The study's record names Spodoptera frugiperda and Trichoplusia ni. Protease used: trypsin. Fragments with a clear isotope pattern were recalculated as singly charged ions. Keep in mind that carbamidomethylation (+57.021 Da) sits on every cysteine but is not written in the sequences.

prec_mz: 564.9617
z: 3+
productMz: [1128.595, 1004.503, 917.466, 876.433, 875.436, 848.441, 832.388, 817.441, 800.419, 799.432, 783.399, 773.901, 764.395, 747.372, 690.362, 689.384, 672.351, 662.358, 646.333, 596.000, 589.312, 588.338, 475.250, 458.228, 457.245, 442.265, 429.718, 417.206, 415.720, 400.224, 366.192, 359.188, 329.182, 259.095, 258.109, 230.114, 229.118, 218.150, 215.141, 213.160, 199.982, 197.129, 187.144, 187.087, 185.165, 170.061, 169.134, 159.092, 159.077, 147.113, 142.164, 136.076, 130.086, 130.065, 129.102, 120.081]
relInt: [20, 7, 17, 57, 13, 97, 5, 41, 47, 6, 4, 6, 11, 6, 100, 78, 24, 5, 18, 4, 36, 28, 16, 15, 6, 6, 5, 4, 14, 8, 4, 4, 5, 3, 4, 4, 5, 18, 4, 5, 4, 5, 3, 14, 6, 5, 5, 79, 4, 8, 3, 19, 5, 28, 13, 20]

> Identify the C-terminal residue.
Lysine, K.

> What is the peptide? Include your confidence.
FGRLDTWQTLQEAK
How sure: 0.99

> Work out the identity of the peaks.
147.113 is y1 | 218.150 is y2 | 475.250 is y4 | 588.338 is y5 | 689.384 is y6 | 817.441 is y7 | 589.312 is b5 | 690.362 is b6 | 876.433 is b7 | 1004.503 is b8 | 773.901 is b13(2+) | 129.102 is y1-H2O | 130.086 is y1-NH3 | 329.182 is y3-H2O | 457.245 is y4-H2O | 458.228 is y4-NH3 | 799.432 is y7-H2O | 800.419 is y7-NH3 | 400.224 is y7-H2O(2+) | 764.395 is y13-H2O(2+) | 187.087 is b2-H2O | 672.351 is b6-H2O | 429.718 is b7-H2O(2+) | 848.441 is a7 | 187.144 is int TL-CO | 197.129 is int TL-H2O | 215.141 is int TL | 229.118 is int LD | 230.114 is int QT | 258.109 is int QE | 120.081 is imm(F) | 159.092 is imm(W)

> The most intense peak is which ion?
That's b6 at m/z 690.362, in other words the first 6 residues (FGRLDT), charge 1+.

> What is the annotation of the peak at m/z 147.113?
The identity of the m/z 147.113 peak is y1: the last residue (K), charge 1+.